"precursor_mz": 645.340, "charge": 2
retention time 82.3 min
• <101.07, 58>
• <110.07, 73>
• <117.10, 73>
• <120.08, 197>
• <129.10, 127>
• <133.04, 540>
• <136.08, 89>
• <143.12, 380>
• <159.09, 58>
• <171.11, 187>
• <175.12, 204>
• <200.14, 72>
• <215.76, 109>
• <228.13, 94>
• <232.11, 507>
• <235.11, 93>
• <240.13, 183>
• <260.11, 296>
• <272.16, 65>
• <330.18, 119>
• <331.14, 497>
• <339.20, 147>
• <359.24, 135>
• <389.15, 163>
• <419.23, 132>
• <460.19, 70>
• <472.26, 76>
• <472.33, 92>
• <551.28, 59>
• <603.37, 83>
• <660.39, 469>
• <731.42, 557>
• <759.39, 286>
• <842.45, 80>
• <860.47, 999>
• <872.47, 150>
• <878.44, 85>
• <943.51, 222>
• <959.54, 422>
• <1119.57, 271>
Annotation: 175.12 -> y1, 359.24 -> y3, 472.33 -> y4, 603.37 -> y5, 660.39 -> y6, 731.42 -> y7, 860.47 -> y8, 959.54 -> y9, 1119.57 -> y10, 171.11 -> b2, 331.14 -> b3, 842.45 -> y8-H2O, 551.28 -> y10-H2O(2+), 143.12 -> a2, 232.11 -> int. VC(+57.02)-CO, 260.11 -> int. VC(+57.02), 389.15 -> int. C(+57.02)VE, 460.19 -> int. C(+57.02)VEA, 133.04 -> C(cam) immonium
Top candidate: AVC(+57.02)VEAGMIALR - 0.99
Elemental formula: C54H96N16O16S2
Theoretical neutral mass: 1288.6632 Da
Intensity explained: 71%
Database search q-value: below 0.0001
Organism: Mus musculus
Observed mass: 1288.665 Da
Order not shown by the fragments: A1-V2, A10-L11
Likely interfering peptide: FSIAILGHYNR, charge 2, m/z 645.85; its peaks: 235.11 -> b2, 419.23 -> b4, 759.39 -> y6, 872.47 -> y7, 943.51 -> y8

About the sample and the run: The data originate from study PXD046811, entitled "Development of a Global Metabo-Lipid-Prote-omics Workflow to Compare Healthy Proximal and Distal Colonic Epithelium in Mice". Source species: Mus musculus. Digestion was done with trypsin. Mass spectrometer: Q Exactive HF-X. Fragmentation method: HCD.